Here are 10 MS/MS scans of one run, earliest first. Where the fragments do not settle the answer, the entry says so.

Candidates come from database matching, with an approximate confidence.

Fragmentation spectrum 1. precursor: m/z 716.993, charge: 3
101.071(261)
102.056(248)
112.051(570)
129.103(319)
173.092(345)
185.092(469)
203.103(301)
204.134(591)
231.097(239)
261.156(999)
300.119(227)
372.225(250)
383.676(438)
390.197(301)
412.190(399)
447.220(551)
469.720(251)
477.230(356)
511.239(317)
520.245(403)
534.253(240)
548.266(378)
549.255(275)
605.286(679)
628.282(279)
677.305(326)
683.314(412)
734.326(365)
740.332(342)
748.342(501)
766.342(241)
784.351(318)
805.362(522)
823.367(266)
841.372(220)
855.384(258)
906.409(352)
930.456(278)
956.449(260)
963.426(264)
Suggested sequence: SGAHSTAATATTE(cam)SAAEASGEGK
Conf.: 40%
Other contenders: SGAHSTAATATTESAAEASGE(cam)GK [15%]; SGAHSTAATATTESAAE(cam)ASGEGK [10%]
Fragment annotation for the leading candidate: Imm-E (102.056), y1-H2O+ (129.103), y2+ (204.134), b9-H2O++ (383.676), y4+ (390.197), b11-H2O++ (469.720), y5+ (477.230), b12-H2O++ (520.245), y6+ (548.266), y7+ (677.305), b8+ (683.314), y8+ (748.342), b9-H2O+ (766.342), b9+ (784.351), b10+ (855.384), y10+ (906.409), b11+ (956.449)

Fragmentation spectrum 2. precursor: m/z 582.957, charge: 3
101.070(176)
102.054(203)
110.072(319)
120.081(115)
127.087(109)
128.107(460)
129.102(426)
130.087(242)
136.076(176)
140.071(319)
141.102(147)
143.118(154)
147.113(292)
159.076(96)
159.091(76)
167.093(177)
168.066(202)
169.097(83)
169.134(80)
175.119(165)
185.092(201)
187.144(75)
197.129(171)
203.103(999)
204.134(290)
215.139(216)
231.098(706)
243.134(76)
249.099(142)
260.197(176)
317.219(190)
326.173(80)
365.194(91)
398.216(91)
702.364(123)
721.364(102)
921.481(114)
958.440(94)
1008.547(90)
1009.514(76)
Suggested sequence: TEITGSH(cam)TEMTIELK
Conf.: 15%
Other contenders: TEITGSHTEM(cam)TIELK [10%]; TEITGSHTE(cam)MTIELK [5%]
Fragment annotation for the leading candidate: Imm-E (102.054), Imm-H (110.072), y1-H2O+ (129.102), y1-NH3+ (130.087), y1+ (147.113), a2+ (203.103), b2+ (231.098), y2+ (260.197), b3-H2O+ (326.173)

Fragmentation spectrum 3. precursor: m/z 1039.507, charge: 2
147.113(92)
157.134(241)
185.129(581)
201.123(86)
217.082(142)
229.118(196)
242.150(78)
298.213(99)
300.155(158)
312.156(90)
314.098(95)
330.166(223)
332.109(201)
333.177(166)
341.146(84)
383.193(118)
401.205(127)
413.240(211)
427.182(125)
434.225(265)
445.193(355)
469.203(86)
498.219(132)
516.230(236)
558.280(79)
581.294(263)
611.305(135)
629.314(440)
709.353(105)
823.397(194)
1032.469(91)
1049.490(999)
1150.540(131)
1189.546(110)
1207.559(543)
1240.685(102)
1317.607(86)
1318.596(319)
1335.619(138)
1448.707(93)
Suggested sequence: IALDTDIQGTPENQFTGEK via the M+1 peak
Conf.: 99%
Other contenders: none
Mods: none
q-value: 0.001
Fragment annotation: y1+ (147.113), a2+ (157.134), b2+ (185.129), int LD-CO (201.123), int DT (217.082), int LD (229.118), int IQ (242.150), b3+ (298.213), int ALD (300.155), int LDT-H2O (312.156), int DTD-H2O (314.098), int LDT (330.166), int DTD (332.109), y3+ (333.177), int PEN (341.146), int ALDT (401.205), b4+ (413.240), y4+ (434.225), int LDTD (445.193), int PENQ (469.203), y5+ (581.294), b6-H2O+ (611.305), b6+ (629.314), y6+ (709.353), y7+ (823.397), y9-NH3+ (1032.469), y9+ (1049.490), y10+ (1150.540), y11-H2O+ (1189.546), y11+ (1207.559), y12-H2O+ (1317.607), y12-NH3+ (1318.596), y12+ (1335.619), y13+ (1448.707)

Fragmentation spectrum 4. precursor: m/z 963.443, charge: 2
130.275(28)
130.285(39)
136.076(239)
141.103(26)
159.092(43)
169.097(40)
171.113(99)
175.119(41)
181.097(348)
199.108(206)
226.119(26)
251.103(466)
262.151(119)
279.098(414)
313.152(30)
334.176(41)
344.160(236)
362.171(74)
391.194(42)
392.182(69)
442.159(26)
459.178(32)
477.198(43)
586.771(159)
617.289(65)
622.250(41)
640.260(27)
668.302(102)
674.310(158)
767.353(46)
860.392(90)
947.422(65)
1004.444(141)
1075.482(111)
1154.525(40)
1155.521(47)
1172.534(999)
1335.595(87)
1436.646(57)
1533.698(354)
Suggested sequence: DYIPTYPAGSWGPEESR via the M+1 peak
Conf.: 99%
Other contenders: none
Mods: none
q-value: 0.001
From protein: Glucose-6-phosphate 1-dehydrogenase (zwf, A0A291INH4)
Location: 460-476
Fragment annotation: Imm-Y (136.076), int PA-CO (141.103), Imm-W (159.092), int PA (169.097), int PT-CO (171.113), y1+ (175.119), int PT-H2O (181.097), int PT (199.108), int PAG (226.119), a2+ (251.103), y2+ (262.151), b2+ (279.098), int PAGS (313.152), int PTY-H2O (344.160), int PTY (362.171), y3+ (391.194), b3+ (392.182), y11++ (586.771), y5+ (617.289), y12++ (668.302), y6+ (674.310), y14++ (767.353), y7+ (860.392), y8+ (947.422), y9+ (1004.444), y10+ (1075.482), y11-H2O+ (1154.525), y11-H2O+ isotope (1155.521), y11+ (1172.534), y12+ (1335.595), y13+ (1436.646), y14+ (1533.698)

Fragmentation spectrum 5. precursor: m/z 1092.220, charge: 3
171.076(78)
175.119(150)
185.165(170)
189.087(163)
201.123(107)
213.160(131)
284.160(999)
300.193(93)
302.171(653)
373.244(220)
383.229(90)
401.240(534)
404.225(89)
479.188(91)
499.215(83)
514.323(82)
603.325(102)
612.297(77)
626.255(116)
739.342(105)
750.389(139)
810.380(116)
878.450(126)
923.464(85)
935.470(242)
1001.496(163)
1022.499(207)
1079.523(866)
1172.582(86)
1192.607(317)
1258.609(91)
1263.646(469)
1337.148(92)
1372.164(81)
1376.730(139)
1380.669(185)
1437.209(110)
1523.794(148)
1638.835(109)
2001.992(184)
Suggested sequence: TSLVISGTGDVIEPEHDFIAIGSGGAFAQSAAR via the M+1 peak
Conf.: 99%
Other contenders: none
Mods: none
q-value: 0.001
From protein: ATP-dependent protease subunit HslV (hslV, A0A177NAD5)
Location: 108-140
Fragment annotation: b2-H2O+ (171.076), y1+ (175.119), int LV-CO (185.165), b2+ (189.087), int SL (201.123), int LV (213.160), b3-H2O+ (284.160), int SLV (300.193), b3+ (302.171), a4+ (373.244), b4-H2O+ (383.229), b4+ (401.240), y4+ (404.225), int PEHD (479.188), b5+ (514.323), y6+ (603.325), int PEHDF (626.255), int PEHDFI (739.342), y7+ (750.389), y9+ (878.450), y10+ (935.470), y20++ (1001.496), y11+ (1022.499), y12+ (1079.523), y13+ (1192.607), y14+ (1263.646), y27++ (1337.148), y28-NH3++ (1372.164), y15+ (1376.730), y28++ (1380.669), y29++ (1437.209), y16+ (1523.794), y17+ (1638.835), y20+ (2001.992)

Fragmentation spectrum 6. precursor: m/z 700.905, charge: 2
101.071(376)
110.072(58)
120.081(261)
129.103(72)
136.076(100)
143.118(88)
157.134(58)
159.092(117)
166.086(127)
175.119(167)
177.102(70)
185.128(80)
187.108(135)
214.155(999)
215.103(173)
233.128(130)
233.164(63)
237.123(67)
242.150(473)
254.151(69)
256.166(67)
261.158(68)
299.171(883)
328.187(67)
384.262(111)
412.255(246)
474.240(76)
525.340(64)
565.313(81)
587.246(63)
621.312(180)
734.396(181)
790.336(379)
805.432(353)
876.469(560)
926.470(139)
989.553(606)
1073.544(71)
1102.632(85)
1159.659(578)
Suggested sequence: (cam)-ALGILAALFQGNR
Conf.: 65%
Other contenders: none
Fragment annotation: a1+ (101.071), Imm-F (120.081), int LA-CO (157.134), y1+ (175.119), int LA (185.128), a2+ (214.155), int LF-CO (233.164), b2+ (242.150), int LAA (256.166), int LF (261.158), b3+ (299.171), a4+ (384.262), b4+ (412.255), y4+ (474.240), b5+ (525.340), y5+ (621.312), y6+ (734.396), y7+ (805.432), y8+ (876.469), y9+ (989.553), y10+ (1102.632), y11+ (1159.659)

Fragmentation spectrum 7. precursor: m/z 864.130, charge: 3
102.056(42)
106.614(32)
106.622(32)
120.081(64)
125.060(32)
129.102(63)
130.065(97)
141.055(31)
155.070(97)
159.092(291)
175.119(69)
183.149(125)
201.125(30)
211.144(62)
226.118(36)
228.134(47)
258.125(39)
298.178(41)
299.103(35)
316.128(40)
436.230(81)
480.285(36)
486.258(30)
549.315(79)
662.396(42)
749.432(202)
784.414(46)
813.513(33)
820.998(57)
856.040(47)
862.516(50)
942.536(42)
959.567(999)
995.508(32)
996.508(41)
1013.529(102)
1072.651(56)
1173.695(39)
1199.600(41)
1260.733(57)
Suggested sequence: DKLEANLGTAWESTLPISLLGGFR via the M+2 peak
Conf.: 99%
Other contenders: none
Mods: none
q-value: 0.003
From protein: Uncharacterized protein (A1356_11930, A0A291IQF7)
Location: 291-314
Fragment annotation: Imm-E (102.056), Imm-F (120.081), Imm-W (159.092), y1+ (175.119), int LP-CO (183.149), int IS (201.125), int LP (211.144), b2-H2O+ (226.118), int NL (228.134), int AW (258.125), int PIS (298.178), int WE (316.128), y4+ (436.230), y9++ (480.285), b4+ (486.258), y5+ (549.315), y6+ (662.396), y7+ (749.432), b7+ (784.414), y8+ (862.516), y9-NH3+ (942.536), y9+ (959.567), b10-H2O+ (995.508), b10-NH3+ (996.508), b10+ (1013.529), y10+ (1072.651), y11+ (1173.695), b11+ (1199.600), y12+ (1260.733)

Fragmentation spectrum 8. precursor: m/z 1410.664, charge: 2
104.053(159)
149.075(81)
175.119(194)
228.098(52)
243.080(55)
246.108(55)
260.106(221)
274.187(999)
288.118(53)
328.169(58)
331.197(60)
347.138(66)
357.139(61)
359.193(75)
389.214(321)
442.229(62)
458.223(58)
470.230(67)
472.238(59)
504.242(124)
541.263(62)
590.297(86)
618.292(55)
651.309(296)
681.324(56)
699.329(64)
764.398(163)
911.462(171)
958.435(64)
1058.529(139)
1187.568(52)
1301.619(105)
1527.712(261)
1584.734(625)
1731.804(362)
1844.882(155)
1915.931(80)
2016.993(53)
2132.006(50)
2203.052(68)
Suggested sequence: MQSTGIADTALFGPENEFFIFDDVR
Conf.: 99%
Other contenders: none
Mods: none
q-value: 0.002
From protein: Glutamine synthetase (glnA, A0A177PDV5)
Location: 116-140
Termini: one end was not made by the enzyme
Fragment annotation: Imm-M (104.053), y1+ (175.119), int STG-H2O (228.098), b2-NH3+ (243.080), int STG (246.108), b2+ (260.106), y2+ (274.187), int ADT (288.118), b3+ (347.138), int STGI (359.193), y3+ (389.214), y4+ (504.242), a6+ (590.297), b6+ (618.292), y5+ (651.309), y6+ (764.398), y7+ (911.462), b10-H2O+ (958.435), y8+ (1058.529), y9+ (1187.568), y10+ (1301.619), y12+ (1527.712), y13+ (1584.734), y14+ (1731.804), y15+ (1844.882), y16+ (1915.931), y18+ (2132.006), y19+ (2203.052)

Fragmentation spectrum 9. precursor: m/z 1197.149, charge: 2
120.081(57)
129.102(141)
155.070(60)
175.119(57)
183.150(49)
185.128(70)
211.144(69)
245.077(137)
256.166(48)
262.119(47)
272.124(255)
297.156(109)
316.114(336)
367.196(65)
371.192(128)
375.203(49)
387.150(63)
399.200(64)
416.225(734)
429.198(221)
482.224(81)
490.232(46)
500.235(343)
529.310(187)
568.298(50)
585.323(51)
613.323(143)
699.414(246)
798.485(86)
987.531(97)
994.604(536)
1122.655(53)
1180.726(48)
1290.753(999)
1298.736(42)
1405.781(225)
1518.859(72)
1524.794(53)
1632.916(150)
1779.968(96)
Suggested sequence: DEALALFNLDPAQPVVGLLPGSR via the M+1 peak
Conf.: 99%
Other contenders: none
Mods: none
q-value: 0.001
From protein: Lipid-A-disaccharide synthase (lpxB, A0AA91DG98)
Location: 180-202
Fragment annotation: Imm-F (120.081), y1+ (175.119), int LP-CO (183.150), int AL (185.128), int LP (211.144), b2+ (245.077), int ALA (256.166), int FN (262.119), int PAQ (297.156), b3+ (316.114), int LFN (375.203), y4-NH3+ (399.200), y4+ (416.225), b4+ (429.198), b5-H2O+ (482.224), int FNLD (490.232), b5+ (500.235), y5+ (529.310), a6+ (585.323), b6+ (613.323), y7+ (699.414), y8+ (798.485), y10+ (994.604), y11+ (1122.655), y13+ (1290.753), y14+ (1405.781), y15+ (1518.859), y16+ (1632.916), y17+ (1779.968)

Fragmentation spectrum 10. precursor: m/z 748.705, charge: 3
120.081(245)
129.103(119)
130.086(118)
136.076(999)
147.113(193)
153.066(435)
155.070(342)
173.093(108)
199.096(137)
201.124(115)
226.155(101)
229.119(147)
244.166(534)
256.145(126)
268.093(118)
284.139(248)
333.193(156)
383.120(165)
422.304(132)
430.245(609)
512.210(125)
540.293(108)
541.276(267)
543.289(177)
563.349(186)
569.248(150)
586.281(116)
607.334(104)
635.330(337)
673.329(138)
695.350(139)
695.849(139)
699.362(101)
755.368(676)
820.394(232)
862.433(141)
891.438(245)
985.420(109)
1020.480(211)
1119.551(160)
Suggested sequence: ATAENVIYYVVEAFDQPWK via the M+1 peak
Conf.: 99%
Other contenders: none
Mods: none
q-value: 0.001
Fragment annotation: Imm-F (120.081), y1-H2O+ (129.103), y1-NH3+ (130.086), Imm-Y (136.076), y1+ (147.113), b2+ (173.093), int VE-CO (201.124), int VE (229.119), int PW-CO (256.145), int PW (284.139), y2+ (333.193), y3+ (430.245), y4-H2O+ (540.293), y4-NH3+ (541.276), b6+ (586.281), y5+ (673.329), b7+ (699.362), y6+ (820.394), b8+ (862.433), y7+ (891.438), y8+ (1020.480), y9+ (1119.551)

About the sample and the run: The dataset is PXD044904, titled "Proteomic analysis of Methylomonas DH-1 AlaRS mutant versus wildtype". The sample under study is from Methylomonas sp. The study asks why a single-point mutation (L219M) in alanyl-tRNA synthetase raises lactate tolerance in the methanotroph Methylomonas sp. DH-1. Whole-cell proteomes of strains carrying wild-type AlaRS or AlaRS L219M were compared under normal growth and lactate stress. Sample details: strain: DH-1; material: cells; medium: nitrate mineral salts medium with 20% methane. The enzyme used for digestion was trypsin. Recorded with HCD fragmentation (instrument: Q Exactive Plus).